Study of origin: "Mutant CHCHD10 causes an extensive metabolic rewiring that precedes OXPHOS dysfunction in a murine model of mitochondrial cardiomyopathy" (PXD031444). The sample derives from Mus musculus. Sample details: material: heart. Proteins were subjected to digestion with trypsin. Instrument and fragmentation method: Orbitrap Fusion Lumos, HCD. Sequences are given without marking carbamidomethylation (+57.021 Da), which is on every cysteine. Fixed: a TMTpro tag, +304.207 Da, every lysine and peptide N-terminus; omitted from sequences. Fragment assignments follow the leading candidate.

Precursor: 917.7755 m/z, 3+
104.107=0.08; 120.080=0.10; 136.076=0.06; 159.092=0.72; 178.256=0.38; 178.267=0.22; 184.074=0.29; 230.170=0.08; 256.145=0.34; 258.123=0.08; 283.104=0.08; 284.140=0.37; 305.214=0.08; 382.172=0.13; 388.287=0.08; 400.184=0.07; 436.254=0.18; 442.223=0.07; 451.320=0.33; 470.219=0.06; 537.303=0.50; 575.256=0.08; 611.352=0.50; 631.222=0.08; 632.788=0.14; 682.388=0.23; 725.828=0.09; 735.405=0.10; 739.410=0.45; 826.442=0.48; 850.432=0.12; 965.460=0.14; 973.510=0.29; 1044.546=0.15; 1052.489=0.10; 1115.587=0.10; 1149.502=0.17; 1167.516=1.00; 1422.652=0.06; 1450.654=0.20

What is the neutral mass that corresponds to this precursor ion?
Taking the proton mass 1.00728 off the m/z and then multiplying by 3 gives 2750.305 Da.

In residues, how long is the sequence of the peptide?
It contains 19 residues.

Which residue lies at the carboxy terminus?
Lysine, written K.

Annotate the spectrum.
- 451.320: y1 +K
- 611.352: y2 +C
- 682.388: y3 +A
- 739.410: y4 +G
- 826.442: y5 +S
- 973.510: y6 +F
- 1044.546: y7 +A
- 1115.587: y8 +A
- 436.254: b1 +M
- 537.303: b2 +T
- 735.405: b4 +PT
- 850.432: b5 +D
- 965.460: b6 +D
- 1052.489: b7 +S
- 1167.516: b8 +D
- 1450.654: b10 +PW
- 1149.502: b8-H2O
- 1422.652: a10
- 256.145: PW-CO internal
- 258.123: WA internal
- 284.140: PW internal
- 470.219: PWW internal
- 631.222: PTDDSD internal
- 120.080: imm(F)
- 159.092: imm(W)
- 305.214: cleaved tag

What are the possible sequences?
MTPTDDSDPWWAAFSGACK
Confidence in the match: 0.99

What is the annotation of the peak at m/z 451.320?
m/z 451.320 is identified as y1, representing the last residue (K), charge 1+.

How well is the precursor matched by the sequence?
Computed m/z 917.7728, giving +2.9 ppm error.